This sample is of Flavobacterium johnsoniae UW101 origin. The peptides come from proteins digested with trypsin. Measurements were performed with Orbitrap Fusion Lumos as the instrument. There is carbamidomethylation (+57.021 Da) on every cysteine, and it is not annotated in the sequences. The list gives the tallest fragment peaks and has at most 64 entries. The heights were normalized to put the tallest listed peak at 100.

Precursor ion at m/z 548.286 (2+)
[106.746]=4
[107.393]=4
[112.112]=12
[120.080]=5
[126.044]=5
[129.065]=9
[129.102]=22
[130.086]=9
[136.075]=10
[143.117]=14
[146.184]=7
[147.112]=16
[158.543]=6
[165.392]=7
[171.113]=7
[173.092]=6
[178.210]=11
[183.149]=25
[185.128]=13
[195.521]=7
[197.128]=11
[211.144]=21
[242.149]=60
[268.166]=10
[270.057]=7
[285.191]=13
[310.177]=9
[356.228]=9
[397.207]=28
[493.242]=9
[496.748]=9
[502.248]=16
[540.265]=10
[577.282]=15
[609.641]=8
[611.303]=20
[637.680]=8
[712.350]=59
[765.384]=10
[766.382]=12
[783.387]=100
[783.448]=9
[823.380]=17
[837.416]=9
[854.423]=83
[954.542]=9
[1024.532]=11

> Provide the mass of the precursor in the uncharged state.
The neutral mass is 1094.557 Da, from (m/z − 1.00728) × 2.

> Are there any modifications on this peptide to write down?
Yes, this peptide carries methylation on E8.

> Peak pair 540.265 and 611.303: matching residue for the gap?
The residue matching the gap of 71.038 is alanine (A), residue mass 71.037.

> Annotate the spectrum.
129.07 is b2+, 129.10 is y1-H2O+, 130.09 is y1-NH3+, 136.08 is imm(Y), 143.12 is GL-CO internal, 147.11 is y1+, 171.11 is GL internal, 173.09 is AT internal, 185.13 is LA internal, 242.15 is b3+, 310.18 is y2+, 397.21 is y3+, 540.27 is y4+, 611.30 is y5+, 712.35 is y6+, 783.39 is y7+, 854.42 is y8+, 1024.53 is y10+

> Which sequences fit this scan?
AGLAATAE[+14.0157]SYK (90%)

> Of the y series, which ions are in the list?
y1, y2, y3, y4, y5, y6, y7, y8 and y10.